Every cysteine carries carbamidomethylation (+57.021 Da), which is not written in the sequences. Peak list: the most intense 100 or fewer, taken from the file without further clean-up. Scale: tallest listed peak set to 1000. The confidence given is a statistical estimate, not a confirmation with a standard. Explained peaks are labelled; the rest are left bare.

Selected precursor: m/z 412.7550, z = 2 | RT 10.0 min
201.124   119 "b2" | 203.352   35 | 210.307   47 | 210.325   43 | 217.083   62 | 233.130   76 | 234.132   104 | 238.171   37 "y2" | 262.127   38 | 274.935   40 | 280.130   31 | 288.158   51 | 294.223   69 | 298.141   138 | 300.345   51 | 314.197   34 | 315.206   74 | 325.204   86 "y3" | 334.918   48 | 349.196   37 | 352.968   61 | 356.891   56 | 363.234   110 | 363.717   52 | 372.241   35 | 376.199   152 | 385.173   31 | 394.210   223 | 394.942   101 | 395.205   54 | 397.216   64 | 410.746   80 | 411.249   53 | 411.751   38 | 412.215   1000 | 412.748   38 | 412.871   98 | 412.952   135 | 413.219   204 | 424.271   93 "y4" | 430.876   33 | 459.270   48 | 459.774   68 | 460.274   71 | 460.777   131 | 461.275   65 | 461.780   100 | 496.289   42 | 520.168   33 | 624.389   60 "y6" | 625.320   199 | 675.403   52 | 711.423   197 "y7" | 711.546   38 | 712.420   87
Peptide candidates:
1) ISTVVSSK(+4.03): 0.99
Modified residues: a SILAC label on K8; Elemental formula: C35H61[2H]4N9O13; Calculated monoisotopic mass: 823.4953 Da; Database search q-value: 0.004; Protein match: Signal recognition particle 14 kDa protein (SRP14, P37108); Taxon: Homo sapiens

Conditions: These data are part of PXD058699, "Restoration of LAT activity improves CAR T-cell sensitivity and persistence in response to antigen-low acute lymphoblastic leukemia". The sample was prepared from Homo sapiens. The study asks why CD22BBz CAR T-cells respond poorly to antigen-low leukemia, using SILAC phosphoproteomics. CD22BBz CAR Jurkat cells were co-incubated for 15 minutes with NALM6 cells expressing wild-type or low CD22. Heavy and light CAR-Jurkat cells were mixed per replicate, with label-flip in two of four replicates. Sample conditions: strain: Jurkat (CD22BBz CAR clone) co-incubated with NALM6; material: cells; time: 15 min co-incubation; extract: phosphopeptides (TiO2 and Fe-NTA enrichment); fraction: high pH fraction 6. The enzyme used for digestion was trypsin. Fragmentation: HCD; instrument: Q Exactive HF-X.